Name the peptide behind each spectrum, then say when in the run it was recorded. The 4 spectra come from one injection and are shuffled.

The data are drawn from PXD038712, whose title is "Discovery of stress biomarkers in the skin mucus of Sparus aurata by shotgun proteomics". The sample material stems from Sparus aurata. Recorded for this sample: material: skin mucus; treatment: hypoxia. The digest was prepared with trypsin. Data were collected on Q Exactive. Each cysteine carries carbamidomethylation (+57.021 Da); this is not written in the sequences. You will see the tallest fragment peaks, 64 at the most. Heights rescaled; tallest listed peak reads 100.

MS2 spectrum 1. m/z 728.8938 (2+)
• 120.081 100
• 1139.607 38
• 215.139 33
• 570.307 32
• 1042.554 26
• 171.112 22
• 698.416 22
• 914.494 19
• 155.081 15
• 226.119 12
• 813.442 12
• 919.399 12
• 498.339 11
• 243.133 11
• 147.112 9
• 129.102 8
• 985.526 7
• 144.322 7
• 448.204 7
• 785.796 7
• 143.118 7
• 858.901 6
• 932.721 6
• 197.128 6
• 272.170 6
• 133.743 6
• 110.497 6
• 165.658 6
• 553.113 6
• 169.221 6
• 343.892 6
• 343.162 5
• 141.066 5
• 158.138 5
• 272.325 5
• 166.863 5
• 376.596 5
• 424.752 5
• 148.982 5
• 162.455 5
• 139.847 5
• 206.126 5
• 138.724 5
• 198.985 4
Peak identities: imm F = 120.081, a2 = 143.118, internal-PG = 155.081, b2 = 171.112, internal-EL-CO = 215.139, internal-PGA = 226.119, internal-EL = 243.133, y2 = 272.170, y4 = 498.339, y11++ = 570.307, y6 = 698.416, y7 = 813.442, y8 = 914.494, y9 = 985.526, y10 = 1042.554, y11 = 1139.607
Peptide call: VAFPGATDAELLPR
How sure: firm
RT: 99.2 min

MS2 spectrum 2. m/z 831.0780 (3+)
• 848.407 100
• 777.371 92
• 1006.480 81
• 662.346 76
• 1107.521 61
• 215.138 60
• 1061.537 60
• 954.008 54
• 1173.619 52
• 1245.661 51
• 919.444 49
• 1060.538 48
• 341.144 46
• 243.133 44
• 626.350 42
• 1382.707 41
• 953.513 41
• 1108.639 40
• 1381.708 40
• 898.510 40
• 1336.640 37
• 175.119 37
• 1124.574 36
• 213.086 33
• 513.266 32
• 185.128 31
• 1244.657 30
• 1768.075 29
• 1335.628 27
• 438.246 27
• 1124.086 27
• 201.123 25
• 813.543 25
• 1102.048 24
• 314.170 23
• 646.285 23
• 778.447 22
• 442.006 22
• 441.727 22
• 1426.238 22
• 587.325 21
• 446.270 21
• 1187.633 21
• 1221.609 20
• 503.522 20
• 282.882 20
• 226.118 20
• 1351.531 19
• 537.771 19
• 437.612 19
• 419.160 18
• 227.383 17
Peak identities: y1 = 175.119, b2 = 185.128, b3 = 314.170, y4 = 446.270, b6 = 513.266, b7 = 626.350, y6 = 662.346, y7 = 777.371, b9-H2O = 778.447, y8 = 848.407, y9 = 919.444, y10 = 1006.480, y11 = 1107.521, y13 = 1335.628, y13 isotope = 1336.640
Peptide call: ALEAGALLGCSIDITSAADSEAVTR
How sure: good
RT: 129.1 min

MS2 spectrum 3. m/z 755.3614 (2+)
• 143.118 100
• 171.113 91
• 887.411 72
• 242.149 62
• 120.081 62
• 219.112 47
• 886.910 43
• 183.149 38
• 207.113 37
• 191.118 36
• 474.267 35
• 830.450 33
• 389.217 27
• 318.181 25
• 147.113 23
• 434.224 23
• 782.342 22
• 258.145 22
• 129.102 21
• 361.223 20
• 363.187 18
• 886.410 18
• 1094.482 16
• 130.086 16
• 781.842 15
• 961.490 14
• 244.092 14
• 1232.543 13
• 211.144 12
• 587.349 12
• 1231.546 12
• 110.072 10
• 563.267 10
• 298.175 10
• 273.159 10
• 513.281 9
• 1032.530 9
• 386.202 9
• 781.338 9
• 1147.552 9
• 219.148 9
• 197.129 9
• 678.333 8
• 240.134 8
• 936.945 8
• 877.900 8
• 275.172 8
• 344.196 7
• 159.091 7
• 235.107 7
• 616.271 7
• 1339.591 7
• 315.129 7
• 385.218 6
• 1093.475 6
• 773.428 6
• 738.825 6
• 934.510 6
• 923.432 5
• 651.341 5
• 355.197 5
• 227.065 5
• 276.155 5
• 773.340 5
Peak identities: imm F = 120.081, y1-H2O = 129.102, y1-NH3 = 130.086, y1 = 147.113, imm W = 159.091, a2 = 207.113, b2 = 235.107, y2-NH3 = 258.145, y2 = 275.172, internal-QDA = 315.129, y3-H2O = 385.218, y3-NH3 = 386.202, y4 = 474.267, y5 = 587.349, y6 = 773.428, y7 = 830.450, y8 = 961.490, y9 = 1032.530, y10 = 1147.552
Peptide call: SFQDAMGWIAQQK
How sure: firm
RT: 111.2 min

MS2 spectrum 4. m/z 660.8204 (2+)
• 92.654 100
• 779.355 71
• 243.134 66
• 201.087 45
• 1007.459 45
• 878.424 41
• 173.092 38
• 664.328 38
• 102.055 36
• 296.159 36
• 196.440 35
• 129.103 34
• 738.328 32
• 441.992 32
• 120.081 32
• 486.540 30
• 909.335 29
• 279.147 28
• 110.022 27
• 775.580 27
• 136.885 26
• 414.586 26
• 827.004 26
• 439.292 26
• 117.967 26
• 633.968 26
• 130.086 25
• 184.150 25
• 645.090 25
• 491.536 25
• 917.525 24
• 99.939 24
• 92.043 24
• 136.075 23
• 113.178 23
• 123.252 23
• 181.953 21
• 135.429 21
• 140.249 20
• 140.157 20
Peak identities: a1 = 102.055, y1-H2O = 129.103, y1-NH3 = 130.086, a2 = 173.092, b2 = 201.087, b3-H2O = 296.159, y5 = 664.328, y6 = 779.355, y7 = 878.424, y8 = 1007.459
Peptide call: EALEVDWTTEK
How sure: firm
RT: 74.6 min